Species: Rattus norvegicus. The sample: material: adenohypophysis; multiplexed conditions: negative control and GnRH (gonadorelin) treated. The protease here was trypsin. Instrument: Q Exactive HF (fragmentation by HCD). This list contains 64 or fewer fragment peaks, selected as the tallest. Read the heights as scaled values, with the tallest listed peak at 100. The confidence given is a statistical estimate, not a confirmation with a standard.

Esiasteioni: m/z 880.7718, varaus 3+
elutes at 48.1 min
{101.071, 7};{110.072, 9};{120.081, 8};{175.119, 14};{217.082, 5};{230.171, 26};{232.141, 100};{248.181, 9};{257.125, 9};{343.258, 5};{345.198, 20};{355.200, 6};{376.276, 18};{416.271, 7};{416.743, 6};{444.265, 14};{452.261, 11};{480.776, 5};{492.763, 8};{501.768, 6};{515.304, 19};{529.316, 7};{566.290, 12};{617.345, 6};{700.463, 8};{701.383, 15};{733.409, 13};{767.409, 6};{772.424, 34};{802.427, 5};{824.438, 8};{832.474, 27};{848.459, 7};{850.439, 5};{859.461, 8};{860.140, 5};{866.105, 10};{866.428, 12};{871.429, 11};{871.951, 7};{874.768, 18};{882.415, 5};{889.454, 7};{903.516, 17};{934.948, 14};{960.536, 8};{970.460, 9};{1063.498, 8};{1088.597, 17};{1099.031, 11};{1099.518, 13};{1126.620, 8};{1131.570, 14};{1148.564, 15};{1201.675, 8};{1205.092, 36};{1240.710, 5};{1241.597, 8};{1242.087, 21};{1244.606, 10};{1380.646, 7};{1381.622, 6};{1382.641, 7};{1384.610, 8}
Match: [+229.1629]-DVAWAPSIGLPTSTIASC[+57.0215]SQDGR, carrying a sodium ion in place of a proton (+21.982 Da) at an undetermined site
ID confidence: 0.40
Observed mass: 2639.294 Da
Fragment assignments: 175.119 -> y_1, 232.141 -> y_2, 934.948 -> y_18^2+, 970.460 -> y_19^2+, 1063.498 -> y_20^2+, 1099.031 -> y_21^2+, 1148.564 -> y_22^2+, 345.198 -> b_1, 444.265 -> b_2, 515.304 -> b_3, 701.383 -> b_4, 772.424 -> b_5, 1126.620 -> b_9, 416.271 -> a_2, 874.768 -> prec-H2O^3+, 355.200 -> internal PSIG, 101.071 -> imm. Q, 230.171 -> whole tag